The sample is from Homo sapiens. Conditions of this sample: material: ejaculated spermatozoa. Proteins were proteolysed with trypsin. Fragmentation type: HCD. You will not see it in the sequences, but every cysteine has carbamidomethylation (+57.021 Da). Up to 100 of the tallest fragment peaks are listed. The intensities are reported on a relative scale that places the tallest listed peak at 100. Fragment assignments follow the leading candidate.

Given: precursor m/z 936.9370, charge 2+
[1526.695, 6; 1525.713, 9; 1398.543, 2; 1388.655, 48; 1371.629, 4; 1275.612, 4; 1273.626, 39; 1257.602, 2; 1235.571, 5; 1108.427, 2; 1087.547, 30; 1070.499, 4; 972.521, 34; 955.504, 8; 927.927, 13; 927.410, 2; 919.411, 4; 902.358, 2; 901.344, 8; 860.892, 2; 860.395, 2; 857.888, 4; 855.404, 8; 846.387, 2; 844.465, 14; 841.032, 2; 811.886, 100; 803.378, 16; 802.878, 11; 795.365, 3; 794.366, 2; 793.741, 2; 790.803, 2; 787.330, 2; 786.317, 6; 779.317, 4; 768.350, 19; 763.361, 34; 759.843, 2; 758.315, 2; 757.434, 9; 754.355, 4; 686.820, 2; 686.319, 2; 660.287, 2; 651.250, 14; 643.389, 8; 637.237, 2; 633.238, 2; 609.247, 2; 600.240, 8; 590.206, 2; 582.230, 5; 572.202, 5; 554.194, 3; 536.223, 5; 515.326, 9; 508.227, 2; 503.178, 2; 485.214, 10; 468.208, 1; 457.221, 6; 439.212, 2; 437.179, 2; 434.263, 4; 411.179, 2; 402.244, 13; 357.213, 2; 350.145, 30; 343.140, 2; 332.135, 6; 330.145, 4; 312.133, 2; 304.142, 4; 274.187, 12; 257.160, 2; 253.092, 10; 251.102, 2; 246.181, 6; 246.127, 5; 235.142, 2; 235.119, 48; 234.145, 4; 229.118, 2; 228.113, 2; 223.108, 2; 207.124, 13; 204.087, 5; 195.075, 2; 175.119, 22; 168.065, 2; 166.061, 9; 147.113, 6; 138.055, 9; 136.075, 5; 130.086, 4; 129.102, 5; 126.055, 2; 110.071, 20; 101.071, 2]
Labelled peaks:
y1 175.119
y2 274.187
y3 402.244
y4 515.326
y5 643.389
y6 757.434
y7 844.465
y8 972.521
y9 1087.547
y10 1273.626
y11 1388.655
y12 1525.713
y12++ 763.361
y13++ 811.886
y14++ 855.404
b2 251.102
b4 485.214
b5 600.240
b6 786.317
b7 901.344
y2-NH3 257.160
y8-NH3 955.504
y11-NH3 1371.629
y11-NH3++ 686.319
y12-H2O++ 754.355
y13-H2O++ 802.878
y13-NH3++ 803.378
y14-H2O++ 846.387
b3-H2O 330.145
b5-H2O 582.230
a2 223.108
a4 457.221
precursor-H2O++ 927.927
internal PH-CO 207.124
internal PH 235.119
internal HD 253.092
internal PHD 350.145
internal SPHD 437.179
internal PHDW 536.223
internal HDWD 554.194
internal PHDWD 651.250
imm(Q) 101.071
imm(H) 110.071
imm(Y) 136.075
y11-NH3++ isotope 686.820
Candidate sequences: {"YSPHDWDQSNQLQVR": 0.99}
PTMs: none | Molecular formula: C81H117N25O27 | Theoretical neutral mass: 1871.8551 Da | Explained intensity: 78% | Backbone bonds with an ion: 14 of 14 | Taxon: Homo sapiens | Measured neutral mass: 1871.859 Da